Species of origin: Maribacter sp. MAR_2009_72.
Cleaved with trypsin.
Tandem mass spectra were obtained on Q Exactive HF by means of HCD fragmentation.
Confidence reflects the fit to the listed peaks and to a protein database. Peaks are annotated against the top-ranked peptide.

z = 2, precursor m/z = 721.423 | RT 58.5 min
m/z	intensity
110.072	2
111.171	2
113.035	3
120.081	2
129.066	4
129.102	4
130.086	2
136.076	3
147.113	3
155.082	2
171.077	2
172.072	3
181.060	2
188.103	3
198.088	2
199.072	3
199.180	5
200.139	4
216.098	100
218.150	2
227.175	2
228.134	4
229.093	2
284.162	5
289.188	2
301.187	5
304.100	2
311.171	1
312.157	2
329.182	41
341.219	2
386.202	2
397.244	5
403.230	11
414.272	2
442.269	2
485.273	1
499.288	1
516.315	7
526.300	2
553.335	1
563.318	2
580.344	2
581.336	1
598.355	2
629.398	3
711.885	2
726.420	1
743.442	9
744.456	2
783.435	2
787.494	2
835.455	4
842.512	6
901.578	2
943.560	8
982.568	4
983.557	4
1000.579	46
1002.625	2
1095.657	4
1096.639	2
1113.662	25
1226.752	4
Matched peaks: b2 (216.098), y10 (1000.579), b3 (329.182), y11 (1113.662), y4 (403.230), y7 (743.442), y9 (943.560), y5 (516.315), y8 (842.512), II-CO internal (199.180), a3 (301.187), NI internal (228.134), y12 (1226.752), y2-H2O (200.139), y10-H2O (982.568), y1-H2O (129.102), y10-NH3 (983.557), y11-H2O (1095.657), y1 (147.113), a2 (188.103), y6 (629.398), b2-NH3 (199.072), y2 (218.150), y11-NH3 (1096.639), y4-NH3 (386.202), NII internal (341.219), y3 (289.188), b4 (442.269), b2-H2O (198.088), a4 (414.272), y1-NH3 (130.086), b3-NH3 (312.157), II internal (227.175), b3-H2O (311.171), b5 (499.288), y7-NH3 (726.420)
Putative peptide: TNIIGTVNLLNAAK [near certain, 99%]
Mods: none
Molecular formula: C63H112N18O20
Theoretical neutral mass: 1440.8300 Da
Observed mass: 1440.831 Da